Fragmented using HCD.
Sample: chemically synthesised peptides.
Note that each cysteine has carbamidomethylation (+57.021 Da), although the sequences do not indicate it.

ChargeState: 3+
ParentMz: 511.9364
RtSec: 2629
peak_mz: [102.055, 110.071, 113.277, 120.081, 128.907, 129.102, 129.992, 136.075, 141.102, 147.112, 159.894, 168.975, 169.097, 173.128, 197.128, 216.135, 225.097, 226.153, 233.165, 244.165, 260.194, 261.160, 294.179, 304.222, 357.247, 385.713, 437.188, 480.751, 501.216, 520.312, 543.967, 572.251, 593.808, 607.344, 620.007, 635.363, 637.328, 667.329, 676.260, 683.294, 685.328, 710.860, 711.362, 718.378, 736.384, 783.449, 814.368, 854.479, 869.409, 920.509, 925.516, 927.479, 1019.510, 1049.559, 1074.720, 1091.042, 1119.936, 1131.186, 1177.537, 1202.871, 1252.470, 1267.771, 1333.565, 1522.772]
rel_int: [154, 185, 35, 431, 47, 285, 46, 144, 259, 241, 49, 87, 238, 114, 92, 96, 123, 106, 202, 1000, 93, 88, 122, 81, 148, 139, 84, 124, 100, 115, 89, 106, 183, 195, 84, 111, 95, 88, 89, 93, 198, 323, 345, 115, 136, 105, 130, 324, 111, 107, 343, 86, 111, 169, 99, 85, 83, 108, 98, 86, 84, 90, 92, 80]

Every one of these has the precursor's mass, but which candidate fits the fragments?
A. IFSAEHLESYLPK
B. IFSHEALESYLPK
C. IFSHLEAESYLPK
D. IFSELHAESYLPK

B
Matched b and y fragment ions: 12 for A, 14 for B, 12 for C and 11 for D.

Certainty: 99%
Assignments:
immonium E 102.055
immonium H 110.071
immonium F 120.081
y1-H2O 129.102
immonium Y 136.075
y1 147.112
internal SH 225.097
y2-H2O 226.153
a2 233.165
y2 244.165
b2 261.160
y3 357.247
y4 520.312
y10^2 593.808
y5 607.344
y11^2 637.328
b6 685.328
y12^2 710.860
y12^2+i 711.362
y6-H2O 718.378
y6 736.384
y8 920.509
y9 1049.559
b10 1177.537